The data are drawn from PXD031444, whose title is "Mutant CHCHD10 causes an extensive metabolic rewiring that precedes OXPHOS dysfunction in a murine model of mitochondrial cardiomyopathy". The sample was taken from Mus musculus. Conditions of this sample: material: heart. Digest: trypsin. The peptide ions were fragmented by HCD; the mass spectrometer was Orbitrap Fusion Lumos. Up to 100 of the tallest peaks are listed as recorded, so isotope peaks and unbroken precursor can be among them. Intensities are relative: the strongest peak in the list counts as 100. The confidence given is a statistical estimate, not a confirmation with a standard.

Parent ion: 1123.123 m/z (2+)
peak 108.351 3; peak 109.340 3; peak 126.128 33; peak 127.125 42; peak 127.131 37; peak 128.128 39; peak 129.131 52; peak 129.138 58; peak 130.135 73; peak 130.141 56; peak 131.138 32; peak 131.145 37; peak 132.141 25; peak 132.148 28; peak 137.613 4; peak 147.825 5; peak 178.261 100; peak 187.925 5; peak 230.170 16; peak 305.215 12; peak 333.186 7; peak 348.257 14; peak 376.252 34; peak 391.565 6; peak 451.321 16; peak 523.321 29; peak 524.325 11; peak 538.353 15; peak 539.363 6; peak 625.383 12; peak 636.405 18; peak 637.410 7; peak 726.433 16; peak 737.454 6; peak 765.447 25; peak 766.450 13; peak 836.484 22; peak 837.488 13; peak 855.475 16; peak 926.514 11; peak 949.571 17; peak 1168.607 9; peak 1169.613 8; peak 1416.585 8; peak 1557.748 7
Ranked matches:
- (tmtpro)-AFLEALQNQAETSSK(tmtpro) (near certain, 99%)
Molecular formula: C86[13C]14H163N21[15N]4O32; Calculated mass: 2244.2247 Da; Explained intensity: 83%; Bonds covered: 13 of 14; Measured neutral mass: 2244.231 Da; Stretches of unproven order: N8-Q9
Ions assigned: 126.128 -> reporter ion, 127.125 -> reporter ion, 127.131 -> reporter ion, 128.128 -> reporter ion, 129.131 -> reporter ion, 129.138 -> reporter ion, 130.135 -> reporter ion, 130.141 -> reporter ion, 131.138 -> reporter ion, 131.145 -> reporter ion, 132.141 -> reporter ion, 132.148 -> reporter ion, 305.215 -> cleaved tag, 348.257 -> a1, 376.252 -> b1, 451.321 -> y1, 523.321 -> b2, 524.325 -> b2 M+1, 538.353 -> y2, 625.383 -> y3, 636.405 -> b3, 637.410 -> b3 M+1, 726.433 -> y4, 737.454 -> a4, 765.447 -> b4, 766.450 -> b4 M+1, 836.484 -> b5, 837.488 -> b5 M+1, 855.475 -> y5, 926.514 -> y6, 949.571 -> b6, 1168.607 -> y8, 1169.613 -> y8 M+1